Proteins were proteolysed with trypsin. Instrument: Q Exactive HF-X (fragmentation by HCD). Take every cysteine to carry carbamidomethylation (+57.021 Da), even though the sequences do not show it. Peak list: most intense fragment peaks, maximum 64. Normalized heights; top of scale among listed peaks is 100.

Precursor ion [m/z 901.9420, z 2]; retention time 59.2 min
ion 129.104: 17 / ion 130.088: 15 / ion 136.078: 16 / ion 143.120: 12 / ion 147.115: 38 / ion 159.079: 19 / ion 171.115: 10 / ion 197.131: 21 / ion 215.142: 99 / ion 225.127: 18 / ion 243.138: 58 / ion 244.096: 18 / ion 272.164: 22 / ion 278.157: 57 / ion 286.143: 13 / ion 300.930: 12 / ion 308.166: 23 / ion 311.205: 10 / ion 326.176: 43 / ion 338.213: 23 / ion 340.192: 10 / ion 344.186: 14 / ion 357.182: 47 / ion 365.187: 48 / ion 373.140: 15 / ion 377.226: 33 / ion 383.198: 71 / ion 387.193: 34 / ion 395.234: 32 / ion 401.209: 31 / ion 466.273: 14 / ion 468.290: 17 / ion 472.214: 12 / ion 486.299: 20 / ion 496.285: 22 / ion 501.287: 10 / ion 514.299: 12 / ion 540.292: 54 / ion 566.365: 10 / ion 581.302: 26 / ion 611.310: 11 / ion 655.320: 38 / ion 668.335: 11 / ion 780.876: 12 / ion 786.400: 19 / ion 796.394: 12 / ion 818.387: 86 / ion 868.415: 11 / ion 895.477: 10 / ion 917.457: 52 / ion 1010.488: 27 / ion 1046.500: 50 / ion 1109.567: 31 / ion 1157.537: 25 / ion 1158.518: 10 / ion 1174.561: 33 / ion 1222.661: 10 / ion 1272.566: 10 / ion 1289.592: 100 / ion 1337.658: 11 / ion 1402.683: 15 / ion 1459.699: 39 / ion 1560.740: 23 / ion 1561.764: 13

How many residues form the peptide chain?
Number of residues: 15.

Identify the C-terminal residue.
Lysine, symbol K.

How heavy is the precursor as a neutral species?
1801.869 Da, found by subtracting 1.00728 from the m/z and multiplying the difference by 2.

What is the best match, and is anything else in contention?
1) ELTGLDQEVYDYVMK | very strong

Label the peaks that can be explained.
129.104 (y1-H2O), 130.088 (y1-NH3), 136.078 (imm Y), 143.120 (internal-GL-CO), 147.115 (y1), 159.079 (internal-TG), 171.115 (internal-GL), 215.142 (a2), 225.127 (b2-H2O), 243.138 (b2), 244.096 (internal-DQ), 272.164 (internal-LTG), 278.157 (y2), 286.143 (internal-GLD), 326.176 (b3-H2O), 344.186 (b3), 357.182 (internal-LDQ), 373.140 (internal-DQE), 377.226 (y3), 383.198 (b4-H2O), 387.193 (internal-TGLD), 401.209 (b4), 486.299 (a5), 496.285 (b5-H2O), 514.299 (b5), 540.292 (y4), 611.310 (b6-H2O), 655.320 (y5), 780.876 (y13^2+), 818.387 (y6), 868.415 (b8-H2O), 917.457 (y7), 1046.500 (y8), 1157.537 (y9-NH3), 1174.561 (y9), 1272.566 (y10-NH3), 1289.592 (y10), 1402.683 (y11), 1459.699 (y12), 1560.740 (y13)

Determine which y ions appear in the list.
y1, y2, y3, y4, y5, y6, y7, y8, y9, y10, y11, y12 and y13.